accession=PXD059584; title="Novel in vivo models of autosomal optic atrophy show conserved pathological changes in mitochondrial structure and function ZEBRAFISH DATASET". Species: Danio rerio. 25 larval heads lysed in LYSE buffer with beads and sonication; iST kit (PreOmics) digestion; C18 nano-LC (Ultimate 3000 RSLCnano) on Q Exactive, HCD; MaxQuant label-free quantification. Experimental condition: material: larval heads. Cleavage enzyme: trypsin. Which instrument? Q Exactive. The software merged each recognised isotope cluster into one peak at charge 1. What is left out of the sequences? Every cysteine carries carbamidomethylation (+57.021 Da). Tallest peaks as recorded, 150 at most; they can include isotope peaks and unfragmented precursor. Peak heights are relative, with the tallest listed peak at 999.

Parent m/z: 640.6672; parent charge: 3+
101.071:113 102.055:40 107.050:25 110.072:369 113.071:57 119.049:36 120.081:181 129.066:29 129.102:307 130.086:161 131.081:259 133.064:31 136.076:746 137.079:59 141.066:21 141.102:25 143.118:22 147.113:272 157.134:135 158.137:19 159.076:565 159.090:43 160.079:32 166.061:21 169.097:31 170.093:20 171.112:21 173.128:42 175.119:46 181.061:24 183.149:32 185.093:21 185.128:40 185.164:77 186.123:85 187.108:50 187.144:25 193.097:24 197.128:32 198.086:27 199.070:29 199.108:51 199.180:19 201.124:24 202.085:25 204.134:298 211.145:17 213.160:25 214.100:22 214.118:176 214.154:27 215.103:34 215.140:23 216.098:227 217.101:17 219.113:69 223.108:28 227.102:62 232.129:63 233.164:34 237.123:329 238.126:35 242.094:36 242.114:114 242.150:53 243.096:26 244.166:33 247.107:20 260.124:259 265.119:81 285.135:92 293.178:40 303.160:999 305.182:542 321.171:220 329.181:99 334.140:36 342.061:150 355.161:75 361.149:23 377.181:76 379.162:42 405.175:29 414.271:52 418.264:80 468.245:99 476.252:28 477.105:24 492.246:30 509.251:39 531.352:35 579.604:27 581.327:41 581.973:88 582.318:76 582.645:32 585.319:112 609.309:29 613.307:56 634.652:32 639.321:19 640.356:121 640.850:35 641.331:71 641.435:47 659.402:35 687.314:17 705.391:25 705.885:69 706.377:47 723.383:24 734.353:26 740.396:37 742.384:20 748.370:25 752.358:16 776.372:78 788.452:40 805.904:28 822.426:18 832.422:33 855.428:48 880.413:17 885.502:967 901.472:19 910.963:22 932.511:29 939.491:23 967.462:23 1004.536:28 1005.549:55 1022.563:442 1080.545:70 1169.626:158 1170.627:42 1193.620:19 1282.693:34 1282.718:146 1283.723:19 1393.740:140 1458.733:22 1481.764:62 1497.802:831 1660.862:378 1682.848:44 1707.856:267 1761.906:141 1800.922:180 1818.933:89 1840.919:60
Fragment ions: imm(Q) (101.07); imm(E) (102.06); imm(H) (110.07); imm(F) (120.08); y1-H2O (129.10); y1-NH3 (130.09); a2 (131.08); imm(Y) (136.08); imm(Y) 13C (137.08); b2-H2O (141.07); y1 (147.11); b2 (159.08); b2 13C (160.08); y2-H2O (186.12); y2-NH3 (187.11); internal IT-CO (187.14); internal IT-H2O (197.13); internal SQ-H2O (198.09); internal PE-CO (199.11); y4-NH3++ (201.12); y2 (204.13); internal QL-CO (214.15); internal IT (215.14); internal SQ (216.10); internal SQ 13C (217.10); internal PE (227.10); a3 (232.13); internal TY-CO (237.12); internal TY-CO 13C (238.13); b3-H2O (242.11); internal QL (242.15); internal TY-H2O (247.11); b3 (260.12); internal TY (265.12); internal FH (285.14); y3 (305.18); internal SQL (329.18); internal PEQ (355.16); internal YSQ-H2O (361.15); internal YSQ (379.16); b4-H2O (405.18); y4 (418.26); internal PEQL (468.25); internal SQLF (476.25); internal YSQL (492.25); y5 (531.35); internal PEQLI (581.33); y10++ (585.32); y6 (659.40); y12++ (705.89); y13-H2O++ (740.40); y7 (788.45); y14-NH3++ (822.43); b8-H2O (880.41); y8 (885.50); y16-NH3++ (901.47); y9-NH3 (1005.55); y9 (1022.56); y10 (1169.63); y10 13C (1170.63); y11 (1282.72); y11 13C (1283.72); y12-NH3 (1393.74); y13 (1497.80); y14 (1660.86); y15 (1761.91); y16-H2O (1800.92); y16 (1818.93)
Likeliest peptide: TGTYSQLFHPEQLITGK (99%)
Modified residues: none
Theoretical neutral mass: 1918.9789 Da
Precursor mass error: +0.5 ppm
Explained intensity: 68%
Protein: Tubulin, alpha 2 isoform X1 (tuba2, A0AC58GPU6)
Neutral mass: 1918.980 Da
Stretches of unproven order: none